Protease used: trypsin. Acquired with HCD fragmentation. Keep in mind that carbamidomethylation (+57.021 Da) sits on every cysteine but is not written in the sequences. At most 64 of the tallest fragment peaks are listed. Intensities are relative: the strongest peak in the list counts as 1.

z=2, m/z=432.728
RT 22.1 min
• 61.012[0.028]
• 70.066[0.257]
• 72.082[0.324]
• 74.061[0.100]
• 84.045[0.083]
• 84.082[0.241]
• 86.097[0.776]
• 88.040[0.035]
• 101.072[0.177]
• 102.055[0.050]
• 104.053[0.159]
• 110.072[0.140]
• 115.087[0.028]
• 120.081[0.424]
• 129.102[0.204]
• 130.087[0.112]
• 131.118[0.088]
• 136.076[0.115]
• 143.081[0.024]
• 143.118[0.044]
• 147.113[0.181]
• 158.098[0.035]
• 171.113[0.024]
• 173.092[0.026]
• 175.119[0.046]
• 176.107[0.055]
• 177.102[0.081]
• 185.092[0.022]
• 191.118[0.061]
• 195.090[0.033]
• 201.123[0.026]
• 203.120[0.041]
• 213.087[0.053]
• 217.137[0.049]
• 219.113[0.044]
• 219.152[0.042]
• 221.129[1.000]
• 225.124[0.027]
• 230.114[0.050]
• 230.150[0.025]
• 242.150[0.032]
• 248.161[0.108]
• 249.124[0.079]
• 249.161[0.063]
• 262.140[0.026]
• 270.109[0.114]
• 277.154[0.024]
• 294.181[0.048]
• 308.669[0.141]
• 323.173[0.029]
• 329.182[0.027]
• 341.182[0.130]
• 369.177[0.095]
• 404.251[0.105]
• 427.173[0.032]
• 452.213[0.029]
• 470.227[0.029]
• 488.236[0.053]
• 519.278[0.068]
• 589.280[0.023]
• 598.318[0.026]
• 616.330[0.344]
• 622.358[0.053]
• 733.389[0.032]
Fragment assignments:
147.11,y1
248.16,y2
404.25,y4
519.28,y5
616.33,y6
308.67,y6²⁺
249.12,b2
129.10,y1-H2O
130.09,y1-NH3
230.15,y2-H2O
598.32,y6-H2O
74.06,a1
221.13,a2
185.09,internal-PD-CO
201.12,internal-VT
213.09,internal-PD
270.11,internal-PDG
369.18,internal-PDGV
470.23,internal-PDGVT
70.07,immonium P
72.08,immonium V
84.08,immonium K-NH3
88.04,immonium D
120.08,immonium F
Proposed sequence: TFPDGVTK (high)
Calculated mass: 863.4389 Da | Matched intensity: 58% | Bond coverage: 5 of 7 | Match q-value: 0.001 | Residues whose order the peaks leave open: T1-F2, G5-V6